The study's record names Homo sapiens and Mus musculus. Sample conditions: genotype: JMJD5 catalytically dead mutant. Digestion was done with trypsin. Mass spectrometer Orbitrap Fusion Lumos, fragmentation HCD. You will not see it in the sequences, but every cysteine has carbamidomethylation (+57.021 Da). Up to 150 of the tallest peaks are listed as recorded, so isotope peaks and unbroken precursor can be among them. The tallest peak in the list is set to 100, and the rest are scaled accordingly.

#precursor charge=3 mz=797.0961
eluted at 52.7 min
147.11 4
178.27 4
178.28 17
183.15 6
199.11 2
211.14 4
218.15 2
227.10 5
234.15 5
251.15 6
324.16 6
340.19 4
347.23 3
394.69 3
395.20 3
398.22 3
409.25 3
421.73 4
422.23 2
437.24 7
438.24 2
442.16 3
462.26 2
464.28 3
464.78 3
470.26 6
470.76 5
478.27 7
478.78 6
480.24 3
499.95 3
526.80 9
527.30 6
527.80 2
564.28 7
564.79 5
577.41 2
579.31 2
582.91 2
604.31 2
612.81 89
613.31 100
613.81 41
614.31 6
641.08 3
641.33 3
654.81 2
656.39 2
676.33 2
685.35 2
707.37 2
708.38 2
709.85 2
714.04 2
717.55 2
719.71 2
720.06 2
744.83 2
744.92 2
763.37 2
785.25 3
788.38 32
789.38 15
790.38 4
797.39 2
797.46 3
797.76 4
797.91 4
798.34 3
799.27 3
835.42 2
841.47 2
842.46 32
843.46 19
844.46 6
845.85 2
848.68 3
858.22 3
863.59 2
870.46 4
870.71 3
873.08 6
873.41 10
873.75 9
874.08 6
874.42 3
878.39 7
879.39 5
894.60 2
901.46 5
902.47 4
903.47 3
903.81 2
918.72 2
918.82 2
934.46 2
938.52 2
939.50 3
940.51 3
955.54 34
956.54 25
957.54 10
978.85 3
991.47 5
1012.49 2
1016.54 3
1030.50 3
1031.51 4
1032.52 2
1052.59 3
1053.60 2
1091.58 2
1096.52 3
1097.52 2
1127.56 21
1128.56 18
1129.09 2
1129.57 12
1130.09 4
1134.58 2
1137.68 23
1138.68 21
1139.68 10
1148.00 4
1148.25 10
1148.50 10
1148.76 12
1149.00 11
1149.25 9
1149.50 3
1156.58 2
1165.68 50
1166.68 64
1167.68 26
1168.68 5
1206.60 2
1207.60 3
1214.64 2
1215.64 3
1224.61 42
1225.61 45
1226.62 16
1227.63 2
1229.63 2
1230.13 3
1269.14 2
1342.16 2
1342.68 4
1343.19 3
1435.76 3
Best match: LRCLLADLPLPPELPGGDDLSK, 99%
Modifications: only the fixed ones; Monoisotopic mass: 2388.2723 Da; Precursor mass error: -2.4 ppm; Intensity explained: 75%; Backbone bonds with an ion: 14 of 21; Observed mass: 2388.266 Da; Residues the ladder does not order: L1-R2, C3-L5, A6-D7, P15-D18
Peaks accounted for:
147.11,y1
234.15,y2
347.23,y3
462.26,y4
788.38,y8
394.69,y8++
901.46,y9
1030.50,y10
1127.56,y11
564.28,y11++
1224.61,y12
612.81,y12++
707.37,y20+++
656.39,b5
842.46,b7
421.73,b7++
955.54,b8
478.27,b8++
1052.59,b9
526.80,b9++
1165.68,b10
744.92,b13++
1012.49,y10-H2O
1206.60,y12-H2O
1130.09,y21-NH3++
938.52,b8-NH3
1137.68,a10
183.15,int. LP-CO
199.11,int. PE-CO
211.14,int. LP
227.10,int. PE
324.16,int. PPE
340.19,int. PEL
437.24,int. LPPE
442.16,int. PGGDD
395.20,y8++ M+1
422.23,b7++ M+1
438.24,int. LPPE M+1
478.78,b8++ M+1
527.30,b9++ M+1
527.80,b9++ M+2
564.79,y11++ M+1
613.31,y12++ M+1
613.81,y12++ M+2
614.31,y12++ M+3
789.38,y8 M+1
790.38,y8 M+2
843.46,b7 M+1
844.46,b7 M+2
902.47,y9 M+1
903.47,y9 M+2
956.54,b8 M+1
957.54,b8 M+2
1031.51,y10 M+1
1053.60,b9 M+1
1128.56,y11 M+1
1129.57,y11 M+2
1138.68,a10 M+1
1139.68,a10 M+2
1166.68,b10 M+1
1167.68,b10 M+2
1168.68,b10 M+3
1207.60,y12-H2O M+1
1225.61,y12 M+1
1226.62,y12 M+2
1227.63,y12 M+3